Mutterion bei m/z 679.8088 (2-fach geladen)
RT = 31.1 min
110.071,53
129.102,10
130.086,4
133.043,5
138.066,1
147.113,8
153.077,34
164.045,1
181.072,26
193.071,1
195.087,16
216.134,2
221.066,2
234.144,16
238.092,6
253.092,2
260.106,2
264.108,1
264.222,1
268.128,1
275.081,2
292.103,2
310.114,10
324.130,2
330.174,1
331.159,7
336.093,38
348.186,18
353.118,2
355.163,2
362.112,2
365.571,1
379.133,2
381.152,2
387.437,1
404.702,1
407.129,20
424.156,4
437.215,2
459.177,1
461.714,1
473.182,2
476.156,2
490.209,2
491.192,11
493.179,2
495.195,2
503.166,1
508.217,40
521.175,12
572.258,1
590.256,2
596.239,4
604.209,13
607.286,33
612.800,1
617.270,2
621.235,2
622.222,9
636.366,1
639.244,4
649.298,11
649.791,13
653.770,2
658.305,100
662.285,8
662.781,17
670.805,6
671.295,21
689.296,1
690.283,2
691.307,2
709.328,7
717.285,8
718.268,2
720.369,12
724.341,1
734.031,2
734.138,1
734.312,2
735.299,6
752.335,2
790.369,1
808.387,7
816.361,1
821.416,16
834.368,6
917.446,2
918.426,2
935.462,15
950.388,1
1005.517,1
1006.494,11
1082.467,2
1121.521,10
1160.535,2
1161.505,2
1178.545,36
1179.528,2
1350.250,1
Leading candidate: [+43.0058]-HGDANTIVC[+57.0215]NSK
Match confidence: high, 99%
Molecular formula: C53H87N19O21S; Theoretical neutral mass: 1357.6045 Da; Precursor error: -1.0 ppm; Intensity explained: 58%; Bond coverage: 11 of 11; Source protein: Galectin-1 (LGALS1, P09382); Protein's organism: Homo sapiens
What each peak is: y1 147.113, y2 234.144, y3 348.186, y4 508.217, y5 607.286, y6 720.369, y7 821.416, y8 935.462, y9 1006.494, y10 1121.521, y11 1178.545, b1 181.072, b2 238.092, b3 353.118, b4 424.156, b6 639.244, b7 752.335, y1-18 129.102, y1-17 130.086, y2-18 216.134, y3-18 330.174, y3-17 331.159, y4-18 490.209, y4-17 491.192, y5-17 590.256, y8-18 917.446, y8-17 918.426, y11-18 1160.535, b5-17 521.175, b6-18 621.235, b6-17 622.222, b7-18 734.312, b7-17 735.299, b8-17 834.368, a1 153.077, prec-18^2 670.805, prec-17^2 671.295, internal VC[+57.0215] 260.106, internal C[+57.0215]N 275.081, internal C[+57.0215]NS 362.112, imm H 110.071, imm C(cam) 133.043

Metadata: Taxonomy: Homo sapiens. Sample details: strain: HCA2-hTert; material: primary fibroblasts; genotype: wild type; treatment: heavy SILAC labeling (13C6 Arg, 13C6 Lys); time: 4 days of labeling; medium: SILAC MEM with 15% dialyzed FBS; setting: confluent quiescent culture; fraction: 2. The experiment used HCD for fragmentation.